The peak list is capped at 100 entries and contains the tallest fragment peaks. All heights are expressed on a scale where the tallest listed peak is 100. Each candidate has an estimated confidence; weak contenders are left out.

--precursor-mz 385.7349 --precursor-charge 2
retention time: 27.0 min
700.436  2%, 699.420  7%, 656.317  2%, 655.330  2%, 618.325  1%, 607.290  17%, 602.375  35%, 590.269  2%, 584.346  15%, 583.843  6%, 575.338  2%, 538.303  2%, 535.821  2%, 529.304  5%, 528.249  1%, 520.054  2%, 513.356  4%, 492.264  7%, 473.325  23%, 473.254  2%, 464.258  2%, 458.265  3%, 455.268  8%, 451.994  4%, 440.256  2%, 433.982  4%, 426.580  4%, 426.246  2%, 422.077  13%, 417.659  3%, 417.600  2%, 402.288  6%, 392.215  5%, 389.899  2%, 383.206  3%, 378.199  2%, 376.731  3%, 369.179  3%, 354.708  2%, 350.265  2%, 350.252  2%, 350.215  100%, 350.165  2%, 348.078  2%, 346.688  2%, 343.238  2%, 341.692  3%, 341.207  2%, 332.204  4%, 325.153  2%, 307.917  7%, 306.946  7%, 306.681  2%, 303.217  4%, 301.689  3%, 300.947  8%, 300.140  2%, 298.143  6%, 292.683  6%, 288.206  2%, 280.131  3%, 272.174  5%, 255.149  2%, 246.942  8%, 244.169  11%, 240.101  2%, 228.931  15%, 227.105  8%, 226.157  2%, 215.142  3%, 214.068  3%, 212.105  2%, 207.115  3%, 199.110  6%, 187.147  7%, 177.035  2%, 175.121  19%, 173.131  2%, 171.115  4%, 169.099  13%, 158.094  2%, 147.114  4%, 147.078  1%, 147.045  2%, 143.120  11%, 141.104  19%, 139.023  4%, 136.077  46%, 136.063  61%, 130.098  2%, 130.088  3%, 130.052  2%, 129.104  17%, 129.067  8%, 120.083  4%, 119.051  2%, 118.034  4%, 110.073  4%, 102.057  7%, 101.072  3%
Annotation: immonium E at 102.057, a2 at 141.104, y1-NH3 at 158.094, b2 at 169.099, y1 at 175.121, b3-H2O at 280.131, y5-H2O++ at 292.683, b3 at 298.143, y5++ at 301.689, y2 at 303.217, y6-H2O++ at 341.207, y6++ at 350.215, b4 at 369.179, parent-H2O++ at 376.731, y3 at 402.288, y4 at 473.325, y5 at 602.375, y6 at 699.420
Likeliest peptide: APEAVKR (high)
Bond coverage: 6 of 6; Observed mass: 769.455 Da; Peptide ends: one end was not made by the enzyme; Residues the ladder does not order: none

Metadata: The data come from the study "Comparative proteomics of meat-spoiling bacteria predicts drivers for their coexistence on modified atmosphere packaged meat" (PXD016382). Protease for the digest: trypsin. Run on Q Exactive HF-X, fragmented with HCD.